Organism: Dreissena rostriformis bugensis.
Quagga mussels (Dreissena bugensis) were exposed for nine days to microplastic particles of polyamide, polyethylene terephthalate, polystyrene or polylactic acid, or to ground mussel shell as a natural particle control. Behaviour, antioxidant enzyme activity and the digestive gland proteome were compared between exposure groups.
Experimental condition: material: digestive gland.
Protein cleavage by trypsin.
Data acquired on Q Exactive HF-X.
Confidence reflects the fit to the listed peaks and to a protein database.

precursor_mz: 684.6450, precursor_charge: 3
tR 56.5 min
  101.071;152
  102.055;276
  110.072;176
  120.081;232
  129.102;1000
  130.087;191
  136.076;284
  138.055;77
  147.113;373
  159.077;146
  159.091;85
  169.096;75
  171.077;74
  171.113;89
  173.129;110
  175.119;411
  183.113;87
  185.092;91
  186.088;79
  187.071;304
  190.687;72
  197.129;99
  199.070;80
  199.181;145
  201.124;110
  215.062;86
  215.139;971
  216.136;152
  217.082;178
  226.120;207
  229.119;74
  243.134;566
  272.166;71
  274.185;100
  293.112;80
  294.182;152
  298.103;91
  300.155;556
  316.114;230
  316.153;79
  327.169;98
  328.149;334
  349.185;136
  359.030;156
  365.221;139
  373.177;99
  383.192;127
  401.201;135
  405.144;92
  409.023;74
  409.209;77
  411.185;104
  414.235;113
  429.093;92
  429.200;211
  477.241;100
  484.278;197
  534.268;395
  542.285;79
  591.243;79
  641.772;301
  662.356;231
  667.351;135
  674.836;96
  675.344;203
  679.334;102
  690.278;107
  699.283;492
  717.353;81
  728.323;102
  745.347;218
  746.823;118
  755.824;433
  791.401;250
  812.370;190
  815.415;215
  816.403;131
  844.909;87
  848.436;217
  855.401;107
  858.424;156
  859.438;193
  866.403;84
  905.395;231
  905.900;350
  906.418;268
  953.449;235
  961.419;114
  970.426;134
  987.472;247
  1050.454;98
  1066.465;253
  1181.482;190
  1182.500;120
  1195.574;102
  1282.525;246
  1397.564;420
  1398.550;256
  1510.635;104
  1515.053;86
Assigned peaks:
* 175.119 = y1 +R
* 349.185 = y3 +SS
* 477.241 = y4 +Q
* 534.268 = y5 +G
* 662.356 = y6 +K
* 791.401 = y7 +E
* 906.418 = y8 +D
* 1066.465 = y9 +C(cam)
* 1181.482 = y10 +D
* 591.243 = y10(2+)
* 1282.525 = y11 +T
* 641.772 = y11(2+)
* 1397.564 = y12 +D
* 699.283 = y12(2+)
* 1510.635 = y13 +I
* 755.824 = y13(2+)
* 812.370 = y14(2+) +I
* 905.395 = y16(2+) +GE
* 243.134 = b2 +IE
* 300.155 = b3 +G
* 429.200 = b4 +E
* 542.285 = b5 +I
* 690.278 = y12-H2O(2+)
* 746.823 = y13-H2O(2+)
* 961.419 = y17-NH3(2+)
* 411.185 = b4-H2O
* 215.139 = a2
* 272.166 = a3
* 401.201 = a4
* 159.077 = internal EG-CO
* 186.088 = internal GQ
* 187.071 = internal EG
* 199.070 = internal DT-H2O
* 201.124 = internal ID-CO
* 217.082 = internal DT
* 229.119 = internal ID
* 298.103 = internal EGE-H2O
* 316.114 = internal EGE
* 101.071 = Q immonium
* 102.055 = E immonium
* 905.900 = y16(2+)+i
Candidate sequences: {"IEGEIIDTDC(cam)DEKGQSSR": "99%"}
Modifications: carbamidomethylation on C10
Chemical formula: C81H134N24O36S
Monoisotopic mass: 2050.9113 Da
Order not shown by the fragments: I1-E2